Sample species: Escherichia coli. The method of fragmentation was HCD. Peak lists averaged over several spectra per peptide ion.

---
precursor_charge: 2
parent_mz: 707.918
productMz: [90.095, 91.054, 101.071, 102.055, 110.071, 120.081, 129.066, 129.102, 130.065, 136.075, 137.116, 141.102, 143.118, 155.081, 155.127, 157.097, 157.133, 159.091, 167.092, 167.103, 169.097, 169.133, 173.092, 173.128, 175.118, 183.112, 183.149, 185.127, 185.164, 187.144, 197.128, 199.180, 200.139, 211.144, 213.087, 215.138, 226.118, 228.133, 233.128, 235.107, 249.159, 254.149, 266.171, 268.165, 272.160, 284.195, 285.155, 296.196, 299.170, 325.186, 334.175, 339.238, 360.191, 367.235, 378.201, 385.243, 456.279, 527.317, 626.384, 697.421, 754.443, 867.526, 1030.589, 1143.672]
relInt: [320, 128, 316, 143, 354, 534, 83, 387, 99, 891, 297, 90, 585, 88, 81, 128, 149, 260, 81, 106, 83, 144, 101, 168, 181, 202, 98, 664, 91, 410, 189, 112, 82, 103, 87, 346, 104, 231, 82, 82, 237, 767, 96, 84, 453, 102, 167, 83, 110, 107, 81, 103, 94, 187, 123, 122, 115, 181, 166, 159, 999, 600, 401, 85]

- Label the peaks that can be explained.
  754.44 is y8, 136.08 is Imm-Y, 254.15 is b3-H2O, 185.13 is y1, 867.53 is y9, 143.12 is a2, 272.16 is b3, 187.14 is internal-TL-CO, 1030.59 is b11, 215.14 is internal-TL, 101.07 is internal-GA-CO, 228.13 is internal-GAV, 197.13 is internal-TL-H2O, 367.24 is b4-H2O, 527.32 is y5, 626.38 is y6, 697.42 is y7, 378.20 is internal-TLY, 385.24 is b4, 456.28 is y4, 299.17 is internal-GAVA, 284.20 is y2, 173.09 is internal-AT, 360.19 is internal-TLY-H2O, 155.08 is internal-AT-H2O, 1143.67 is y11, 129.07 is internal-GA, 334.18 is internal-YLG

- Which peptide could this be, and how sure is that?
  - AVTLYLGAVAATVR(+10.01) (very strong)

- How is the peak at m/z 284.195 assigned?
  Peak m/z 284.195 -> y2: the last 2 residues (VR), charge 1+.

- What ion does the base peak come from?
  Assignment for m/z 754.443: y8, i.e. the last 8 residues (GAVAATVR), charge 1+.

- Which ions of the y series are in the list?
  y1, y2, y4, y5, y6, y7, y8, y9 and y11.